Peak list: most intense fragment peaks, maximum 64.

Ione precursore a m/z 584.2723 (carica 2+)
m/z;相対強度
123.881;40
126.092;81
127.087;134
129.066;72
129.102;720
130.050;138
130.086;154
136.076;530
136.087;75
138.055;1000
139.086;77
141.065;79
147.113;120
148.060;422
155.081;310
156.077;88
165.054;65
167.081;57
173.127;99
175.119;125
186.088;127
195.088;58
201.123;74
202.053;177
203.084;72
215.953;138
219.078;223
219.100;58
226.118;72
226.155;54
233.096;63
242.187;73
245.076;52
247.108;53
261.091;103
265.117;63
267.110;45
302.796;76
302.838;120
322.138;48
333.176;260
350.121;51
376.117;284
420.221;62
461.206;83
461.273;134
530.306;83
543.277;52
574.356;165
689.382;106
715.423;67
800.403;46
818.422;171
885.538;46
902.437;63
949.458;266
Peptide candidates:
1. AM(ox)MEDLKGEK (0.98)
Modifications: oxidation on M2; Molecular formula: C47H82N12O18S2; Monoisotopic mass: 1166.5311 Da; Precursor mass error: -0.9 ppm; Intensity explained: 37%; Bonds covered: 7 of 9; From protein: Hydrophobic surface binding protein A-domain-containing protein (ALT_0314, A0AAN6BRX2); Protein positions: 127-136; Observed mass: 1166.530 Da
Fragment annotation: y1-H2O at 129.102, b2-CH4SO at 155.081, internal-MED at 376.117, y8 at 949.458, y3 at 333.176, b2 at 219.078, y7 at 818.422, y5 at 574.356, y1-NH3 at 130.086, y4 at 461.273, y1 at 147.113, y6 at 689.382, b3 at 350.121, y7-H2O at 800.403

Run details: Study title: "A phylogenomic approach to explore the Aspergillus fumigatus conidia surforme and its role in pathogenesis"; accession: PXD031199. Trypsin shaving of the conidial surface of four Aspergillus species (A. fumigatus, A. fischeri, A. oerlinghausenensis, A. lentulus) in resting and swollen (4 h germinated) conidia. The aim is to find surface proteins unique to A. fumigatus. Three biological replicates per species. The sample: material: conidial surface peptides (trypsin shaving); medium: potato dextrose agar. The peptides come from proteins digested with trypsin. The mass spectrometer was Q Exactive HF.